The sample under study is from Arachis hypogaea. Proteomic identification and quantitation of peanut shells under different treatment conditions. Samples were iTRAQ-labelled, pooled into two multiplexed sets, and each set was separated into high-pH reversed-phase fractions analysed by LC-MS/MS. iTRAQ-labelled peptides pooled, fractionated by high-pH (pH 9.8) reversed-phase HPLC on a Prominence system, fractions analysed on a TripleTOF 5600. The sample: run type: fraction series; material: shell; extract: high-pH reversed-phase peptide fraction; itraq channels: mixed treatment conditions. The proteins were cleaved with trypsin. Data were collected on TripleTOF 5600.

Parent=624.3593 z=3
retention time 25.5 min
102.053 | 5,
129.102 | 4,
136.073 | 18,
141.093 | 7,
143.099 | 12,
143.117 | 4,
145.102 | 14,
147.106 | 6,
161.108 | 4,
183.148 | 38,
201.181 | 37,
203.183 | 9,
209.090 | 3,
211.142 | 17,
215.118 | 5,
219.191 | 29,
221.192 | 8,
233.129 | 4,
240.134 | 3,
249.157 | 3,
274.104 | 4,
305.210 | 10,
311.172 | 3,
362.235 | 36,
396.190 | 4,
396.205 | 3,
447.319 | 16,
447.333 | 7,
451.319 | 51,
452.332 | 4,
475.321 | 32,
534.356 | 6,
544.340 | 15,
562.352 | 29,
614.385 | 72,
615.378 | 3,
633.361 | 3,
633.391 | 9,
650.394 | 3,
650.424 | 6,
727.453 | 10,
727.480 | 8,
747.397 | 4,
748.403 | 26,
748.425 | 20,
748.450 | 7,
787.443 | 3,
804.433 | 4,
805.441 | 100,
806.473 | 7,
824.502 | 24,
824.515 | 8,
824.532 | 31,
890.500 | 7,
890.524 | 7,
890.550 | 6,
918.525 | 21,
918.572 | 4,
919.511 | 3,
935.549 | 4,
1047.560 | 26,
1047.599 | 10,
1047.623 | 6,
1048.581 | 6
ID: [+304.2054]-GLSADGIEPLYK[+304.2054]
ID confidence: 0.99
Alternatives: none
Modifications: an iTRAQ 8-plex tag on the N-terminus and an iTRAQ 8-plex tag on K12
Elemental formula: C71[13C]14H139N19[15N]2O25
Monoisotopic mass: 1870.0661 Da
Cleavages seen: 11 of 11
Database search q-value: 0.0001
Observed mass: 1870.056 Da
Marked peaks: y1 = 451.32, y2 = 614.39, y3 = 727.45, y4 = 824.52, b1 = 362.24, b2 = 475.32, b3 = 562.35, b4 = 633.39, b5 = 748.40, b6 = 805.44, b7 = 918.53, b8 = 1047.56, y5-H2O = 935.55, b3-H2O = 544.34, b4-H2O = 615.38, a2 = 447.32, a3 = 534.36, a7 = 890.52, internal SAD = 274.10, Imm-Y = 136.07